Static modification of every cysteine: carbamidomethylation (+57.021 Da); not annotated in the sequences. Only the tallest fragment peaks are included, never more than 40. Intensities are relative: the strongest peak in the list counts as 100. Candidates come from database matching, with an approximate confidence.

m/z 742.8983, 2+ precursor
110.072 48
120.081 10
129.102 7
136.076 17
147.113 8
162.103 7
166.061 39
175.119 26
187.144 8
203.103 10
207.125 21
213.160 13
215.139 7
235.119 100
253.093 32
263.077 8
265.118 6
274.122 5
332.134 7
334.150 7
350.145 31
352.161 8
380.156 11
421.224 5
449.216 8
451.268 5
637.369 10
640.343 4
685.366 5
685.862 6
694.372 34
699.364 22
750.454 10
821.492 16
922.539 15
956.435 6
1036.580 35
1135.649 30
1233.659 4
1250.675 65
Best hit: PHDVNTALSVYLR - 99%
Formula: C66H105N19O20 | Explained intensity: 75% | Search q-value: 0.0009 | Protein match: Probable clathrin heavy chain 1 (chc-1, P34574) | Protein positions: 467-479 | Observed mass: 1483.782 Da | Stretches of unproven order: S9-V10, Y11-L12
Peak labels: b2 (235.119), y11 (1250.675), imm H (110.072), y9 (1036.580), y12(2+) (694.372), int HD (253.093), b3 (350.145), y10 (1135.649), y1 (175.119), a2 (207.125), imm Y (136.076), y7 (821.492), y8 (922.539), y5 (637.369), y6 (750.454), b4 (449.216), int HDV (352.161), b3-18 (332.134), y12-17(2+) (685.862), y3 (451.268), y12-18(2+) (685.366), a4 (421.224), y11-17 (1233.659)

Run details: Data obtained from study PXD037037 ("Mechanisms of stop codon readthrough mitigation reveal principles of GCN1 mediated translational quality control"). Species in the dataset: Caenorhabditis elegans and Homo sapiens. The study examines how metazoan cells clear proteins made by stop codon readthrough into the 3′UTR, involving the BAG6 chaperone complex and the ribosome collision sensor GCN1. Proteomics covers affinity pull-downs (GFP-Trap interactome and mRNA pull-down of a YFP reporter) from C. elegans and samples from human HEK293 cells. The digesting enzyme was trypsin. The fragmentation method was HCD, and the measurements were made on Q Exactive HF.